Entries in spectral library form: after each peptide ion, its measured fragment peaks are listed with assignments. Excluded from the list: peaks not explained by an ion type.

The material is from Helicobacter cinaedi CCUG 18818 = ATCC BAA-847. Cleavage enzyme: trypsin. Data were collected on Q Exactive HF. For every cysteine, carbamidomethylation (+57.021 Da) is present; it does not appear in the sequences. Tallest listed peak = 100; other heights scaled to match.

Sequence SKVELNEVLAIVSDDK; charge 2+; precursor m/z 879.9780
[129.1022, 100.0] = y1-H2O;
[130.0867, 10.1] = y1-NH3;
[147.1127, 20.1] = y1;
[185.1644, 13.7] = VL-CO internal;
[198.1232, 13.0] = b2-H2O;
[201.1223, 13.6] = VE-CO internal;
[213.1589, 12.6] = VL internal;
[216.1338, 53.9] = b2;
[229.1179, 15.4] = VE internal;
[244.1313, 7.0] = y2-H2O;
[262.1395, 35.4] = y2;
[297.1916, 30.9] = b3-H2O;
[315.2023, 37.6] = b3;
[342.2049, 8.8] = VEL internal;
[343.1630, 9.8] = NEV internal;
[377.1650, 13.0] = y3;
[426.2368, 8.6] = b4-H2O;
[444.2472, 22.1] = b4;
[464.1975, 60.9] = y4;
[529.3376, 7.3] = a5;
[557.3341, 14.0] = b5;
[563.2668, 56.1] = y5;
[676.3483, 32.3] = y6;
[747.3885, 43.8] = y7;
[800.4138, 7.7] = b7;
[836.4532, 7.3] = y15++;
[860.4711, 41.1] = y8;
[871.4746, 8.0] = prec-NH3++;
[882.4731, 8.8] = b8-NH3;
[899.4773, 9.3] = b8;
[959.5349, 27.2] = y9;
[1012.5794, 7.9] = b9;
[1083.6041, 18.0] = b10;
[1088.5751, 21.5] = y10;
[1196.6919, 7.7] = b11;
[1202.6252, 40.3] = y11;
[1315.7142, 31.1] = y12;
[1444.7593, 28.7] = y13;
[1543.8292, 21.1] = y14
Reliability: 0.99

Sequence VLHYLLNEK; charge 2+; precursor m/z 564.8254
[102.0555, 6.0] = immonium E;
[110.0717, 100.0] = immonium H;
[129.1025, 51.2] = y1-H2O;
[130.0866, 22.5] = y1-NH3;
[136.0758, 12.1] = immonium Y;
[147.1129, 33.5] = y1;
[185.1650, 59.7] = a2;
[199.1807, 24.8] = LL-CO internal;
[213.1597, 20.6] = b2;
[223.1548, 5.7] = LH-CO internal;
[227.1748, 6.5] = LL internal;
[244.0931, 5.3] = NE internal;
[249.1594, 7.6] = YL-CO internal;
[251.1505, 17.7] = LH internal;
[258.1453, 15.9] = y2-H2O;
[273.1338, 16.6] = HY-CO internal;
[276.1552, 13.0] = y2;
[277.1545, 10.4] = YL internal;
[301.1290, 30.1] = HY internal;
[332.2067, 9.7] = b3-H2O;
[350.2188, 39.7] = b3;
[373.1717, 12.3] = y3-NH3;
[390.1967, 25.2] = y3;
[414.2129, 21.6] = LHY internal;
[458.7481, 88.7] = y7++;
[503.2834, 28.9] = y4;
[513.2783, 10.6] = b4;
[515.2946, 9.1] = y8++;
[527.2987, 13.8] = LHYL internal;
[616.3687, 38.2] = y5;
[626.3689, 7.8] = b5;
[762.4012, 5.4] = y6-NH3;
[779.4296, 69.4] = y6;
[899.4674, 5.3] = y7-NH3;
[916.4880, 45.5] = y7;
[1029.5771, 5.4] = y8
Reliability: 0.99